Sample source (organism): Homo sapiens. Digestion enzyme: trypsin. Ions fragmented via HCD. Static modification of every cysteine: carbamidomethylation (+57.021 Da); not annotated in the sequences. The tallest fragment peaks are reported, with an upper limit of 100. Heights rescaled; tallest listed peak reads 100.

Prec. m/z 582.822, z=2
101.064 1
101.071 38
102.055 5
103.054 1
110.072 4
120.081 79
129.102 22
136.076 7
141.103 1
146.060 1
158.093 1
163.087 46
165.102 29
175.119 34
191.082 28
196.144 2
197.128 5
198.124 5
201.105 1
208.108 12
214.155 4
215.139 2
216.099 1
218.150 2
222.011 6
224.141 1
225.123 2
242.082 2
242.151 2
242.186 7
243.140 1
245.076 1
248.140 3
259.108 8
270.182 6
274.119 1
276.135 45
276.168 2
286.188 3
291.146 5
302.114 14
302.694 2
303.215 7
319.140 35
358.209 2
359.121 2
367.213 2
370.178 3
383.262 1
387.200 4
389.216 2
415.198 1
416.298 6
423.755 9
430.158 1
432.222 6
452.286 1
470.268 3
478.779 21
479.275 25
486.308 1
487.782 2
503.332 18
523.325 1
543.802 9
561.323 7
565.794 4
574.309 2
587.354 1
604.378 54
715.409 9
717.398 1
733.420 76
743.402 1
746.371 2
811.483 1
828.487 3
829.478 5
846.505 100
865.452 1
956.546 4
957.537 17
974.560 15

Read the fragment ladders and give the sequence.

In neutral form, the 2+ precursor at m/z 582.822 has a mass of 1163.629 Da.

y ions, from the C-terminus, starting at water plus a proton (19.018):
y1 175.119: +156.101 = R
y2 303.215: +128.096 = K
y3 416.298: +113.083 = L/I
y4 503.332: +87.034 = S
y5 604.378: +101.046 = T
y6 733.420: +129.042 = E
y7 846.505: +113.085 = L/I
y8 974.560: +128.055 = Q
Going from the last y ion to the whole peptide (MH+): 190.08 = F with the terminal +43.01

b-ion ladder, read starting at the N-terminus, from a single proton (1.007):
b1 191.082: +190.075 = F with the terminal +43.01
b2 319.140: +128.058 = Q
b3 432.222: +113.082 = L/I

The match is the peptide (+43.01)-FQLETSLKR. Its calculated mass is 1163.630 Da. Note that the steps do not separate L from I.

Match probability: 99%
Marked peaks:
175.119  y1
303.215  y2
416.298  y3
503.332  y4
604.378  y5
302.694  y5^2+
733.420  y6
367.213  y6^2+
846.505  y7
423.755  y7^2+
974.560  y8
487.782  y8^2+
191.082  b1
319.140  b2
432.222  b3
158.093  y1-NH3
286.188  y2-NH3
486.308  y4-NH3
587.354  y5-NH3
715.409  y6-H2O
358.209  y6-H2O^2+
828.487  y7-H2O
829.478  y7-NH3
956.546  y8-H2O
957.537  y8-NH3
478.779  y8-H2O^2+
479.275  y8-NH3^2+
302.114  b2-NH3
415.198  b3-NH3
163.087  a1
291.146  a2
574.309  prec-NH3^2+
214.155  int(QL-CO)
242.151  int(QL)
242.186  int(LK)
101.071  imm Q
102.055  imm E
120.081  imm F